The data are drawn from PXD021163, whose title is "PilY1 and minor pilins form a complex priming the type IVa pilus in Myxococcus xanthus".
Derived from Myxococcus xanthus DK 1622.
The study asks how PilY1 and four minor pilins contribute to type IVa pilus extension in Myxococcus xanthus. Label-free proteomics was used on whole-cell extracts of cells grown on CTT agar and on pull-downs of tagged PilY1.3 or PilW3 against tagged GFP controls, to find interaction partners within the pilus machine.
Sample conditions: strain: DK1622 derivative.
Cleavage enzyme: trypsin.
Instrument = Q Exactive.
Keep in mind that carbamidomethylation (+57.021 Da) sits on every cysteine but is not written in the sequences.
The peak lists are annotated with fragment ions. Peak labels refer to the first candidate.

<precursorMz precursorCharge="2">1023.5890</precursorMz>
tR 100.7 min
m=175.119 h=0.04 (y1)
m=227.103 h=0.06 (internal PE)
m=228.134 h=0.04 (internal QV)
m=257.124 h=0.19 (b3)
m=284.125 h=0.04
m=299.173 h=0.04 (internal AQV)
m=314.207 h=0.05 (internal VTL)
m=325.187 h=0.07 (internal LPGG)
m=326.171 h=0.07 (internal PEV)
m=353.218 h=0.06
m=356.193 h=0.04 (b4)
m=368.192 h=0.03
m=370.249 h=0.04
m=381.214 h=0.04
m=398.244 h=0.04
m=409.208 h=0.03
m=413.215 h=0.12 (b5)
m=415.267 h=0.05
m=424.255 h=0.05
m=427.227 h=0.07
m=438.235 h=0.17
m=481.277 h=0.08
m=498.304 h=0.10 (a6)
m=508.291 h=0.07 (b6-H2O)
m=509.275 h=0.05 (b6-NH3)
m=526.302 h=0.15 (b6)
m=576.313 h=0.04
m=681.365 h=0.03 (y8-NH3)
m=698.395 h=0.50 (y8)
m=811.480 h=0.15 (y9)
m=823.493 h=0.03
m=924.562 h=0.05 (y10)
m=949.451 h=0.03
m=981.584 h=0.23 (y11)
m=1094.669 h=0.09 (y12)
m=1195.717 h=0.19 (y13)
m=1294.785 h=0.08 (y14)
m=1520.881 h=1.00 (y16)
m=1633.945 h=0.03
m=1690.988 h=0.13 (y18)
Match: GAQVGLPEVTLGLLPGGGGVVR
ID confidence: 99%
Elemental formula: C91H156N26O27 | Precursor mass error: +0.1 ppm | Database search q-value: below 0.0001 | Residues the ladder does not order: G1-Q3, P7-E8, P15-V21